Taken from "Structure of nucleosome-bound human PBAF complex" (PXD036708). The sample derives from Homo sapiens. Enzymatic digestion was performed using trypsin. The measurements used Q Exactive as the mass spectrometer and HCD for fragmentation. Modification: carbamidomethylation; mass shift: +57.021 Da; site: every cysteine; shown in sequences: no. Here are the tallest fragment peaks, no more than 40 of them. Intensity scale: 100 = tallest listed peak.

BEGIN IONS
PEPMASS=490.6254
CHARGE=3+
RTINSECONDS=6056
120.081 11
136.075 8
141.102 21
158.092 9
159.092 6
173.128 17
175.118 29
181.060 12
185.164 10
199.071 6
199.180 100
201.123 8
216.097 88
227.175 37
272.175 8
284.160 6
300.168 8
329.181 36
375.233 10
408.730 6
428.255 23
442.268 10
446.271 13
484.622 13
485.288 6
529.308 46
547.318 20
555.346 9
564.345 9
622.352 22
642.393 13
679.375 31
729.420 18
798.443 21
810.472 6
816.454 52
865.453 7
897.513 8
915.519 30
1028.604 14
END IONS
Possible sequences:
  LISQIVSSIT[Dehydrated]ASLR (0.85)
  something unlisted (0.15)
Modifications: dehydration on T10 | Formula: C65H116N18O20 | Monoisotopic mass: 1468.8613 Da | Bond coverage: 10 of 13 | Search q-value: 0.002 | Residues whose order the peaks leave open: S3-Q4, S12-L13
Fragment assignments:
175.118 y(1)+
375.233 y(3)+
446.271 y(4)+
529.308 y(5)+
642.393 y(6)+
729.420 y(7)+
816.454 y(8)+
408.730 y(8)++
915.519 y(9)+
1028.604 y(10)+
622.352 y(12)++
227.175 b(2)+
442.268 b(4)+
555.346 b(5)+
158.092 y(1)-NH3+
428.255 y(4)-H2O+
798.443 y(8)-H2O+
897.513 y(9)-H2O+
810.472 b(8)-H2O+
199.180 a(2)+
484.622 parent-H2O+++
173.128 internal-IS-CO
201.123 internal-IS
216.097 internal-SQ
284.160 internal-SIT[Dehydrated]
329.181 internal-ISQ